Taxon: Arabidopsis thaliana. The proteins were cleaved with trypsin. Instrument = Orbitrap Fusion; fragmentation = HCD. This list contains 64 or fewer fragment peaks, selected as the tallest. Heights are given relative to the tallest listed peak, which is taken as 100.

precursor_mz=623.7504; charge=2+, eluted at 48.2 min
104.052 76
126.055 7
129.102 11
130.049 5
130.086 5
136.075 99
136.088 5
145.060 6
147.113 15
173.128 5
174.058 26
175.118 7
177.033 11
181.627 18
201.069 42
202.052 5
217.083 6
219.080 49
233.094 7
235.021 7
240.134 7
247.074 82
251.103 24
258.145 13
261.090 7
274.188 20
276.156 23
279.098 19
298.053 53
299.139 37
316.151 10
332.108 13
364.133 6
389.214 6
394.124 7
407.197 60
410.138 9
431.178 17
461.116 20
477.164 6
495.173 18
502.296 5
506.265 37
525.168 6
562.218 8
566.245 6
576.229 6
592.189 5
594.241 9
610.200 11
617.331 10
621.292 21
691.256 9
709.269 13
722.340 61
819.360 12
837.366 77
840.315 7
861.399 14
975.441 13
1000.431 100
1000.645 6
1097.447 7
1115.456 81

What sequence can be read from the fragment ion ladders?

The precursor has m/z 623.7504 and charge 2+, which gives a neutral mass of 1245.486 Da.

We read the y series from the C-terminus, starting from water plus a proton (19.018):
y1 147.113: +128.095 = K
y2 276.156: +129.043 = E
y3 407.197: +131.041 = M
y4 506.265: +99.068 = V
y5 621.292: +115.027 = D
y6 722.340: +101.048 = T
y7 837.366: +115.026 = D
y8 1000.431: +163.065 = Y
y9 1115.456: +115.025 = D
Remaining mass between the last y ion and MH+: 131.04 = M

From the N-terminus, the b series, with one proton (1.007) as its origin:
b2 247.074: +246.067 = possibly D + M
b3 410.138: +163.064 = Y
b4 525.168: +115.030 = D
b ion 840.315: +315.147 = an unassigned stretch
Taking water and the last b ion from MH+ leaves 388.17 = an unassigned stretch

Record: peptide MDYDTDVMEK, matched; mass 1245.489 Da, calculated.

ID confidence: confident, 99%
Peak identities: 1000.431 = y8; 136.075 = Y immonium; 247.074 = b2; 1115.456 = y9; 837.366 = y7; 104.052 = M immonium; 722.340 = y6; 407.197 = y3; 219.080 = a2; 506.265 = y4; 251.103 = internal DY-28; 276.156 = y2; 621.292 = y5; 279.098 = internal DY; 495.173 = internal DYDT; 431.178 = internal DTDV; 147.113 = y1; 258.145 = y2-18; 332.108 = internal DTD; 819.360 = y7-18; 129.102 = y1-18; 316.151 = internal TDV; 410.138 = b3; 261.090 = internal ME; 1097.447 = y9-18; 233.094 = internal ME-28; 394.124 = internal DYD; 840.315 = b7; 525.168 = b4; 217.083 = internal DT; 130.086 = y1-17